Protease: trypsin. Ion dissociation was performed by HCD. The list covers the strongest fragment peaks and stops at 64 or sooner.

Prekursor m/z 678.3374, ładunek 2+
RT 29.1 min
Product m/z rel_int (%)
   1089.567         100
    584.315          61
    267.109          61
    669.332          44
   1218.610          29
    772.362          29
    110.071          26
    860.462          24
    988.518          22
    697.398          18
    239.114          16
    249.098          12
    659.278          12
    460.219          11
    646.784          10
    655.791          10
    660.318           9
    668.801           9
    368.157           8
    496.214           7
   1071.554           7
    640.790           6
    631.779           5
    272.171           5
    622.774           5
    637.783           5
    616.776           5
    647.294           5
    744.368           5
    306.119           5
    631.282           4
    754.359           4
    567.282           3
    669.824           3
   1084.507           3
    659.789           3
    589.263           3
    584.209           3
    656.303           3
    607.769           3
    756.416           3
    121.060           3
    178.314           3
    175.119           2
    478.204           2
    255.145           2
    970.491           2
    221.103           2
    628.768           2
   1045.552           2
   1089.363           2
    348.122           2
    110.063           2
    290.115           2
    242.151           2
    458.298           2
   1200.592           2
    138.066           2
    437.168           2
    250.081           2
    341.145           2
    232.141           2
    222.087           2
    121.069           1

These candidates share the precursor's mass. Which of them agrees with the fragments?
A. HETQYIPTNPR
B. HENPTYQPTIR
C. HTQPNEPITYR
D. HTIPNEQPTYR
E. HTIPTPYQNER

A - HETQYIPTNPR. Match counts for b and y ions: 14 for A, 5 for B, 3 for C, 3 for D and 3 for E.

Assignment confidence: almost certain, 99%
Assigned peaks: imm(H) = 110.07; y1 = 175.12; a2 = 239.11; b2-H2O = 249.10; y2-NH3 = 255.15; b2 = 267.11; y2 = 272.17; b3 = 368.16; b4-H2O = 478.20; b4 = 496.21; y5 = 584.32; a5 = 631.28; b5 = 659.28; precursor-H2O++ = 669.33; precursor-NH3++ = 669.82; y6 = 697.40; a6 = 744.37; b6 = 772.36; y7 = 860.46; y8 = 988.52; y9-H2O = 1071.55; b9 = 1084.51; y9 = 1089.57; y10-H2O = 1200.59; y10 = 1218.61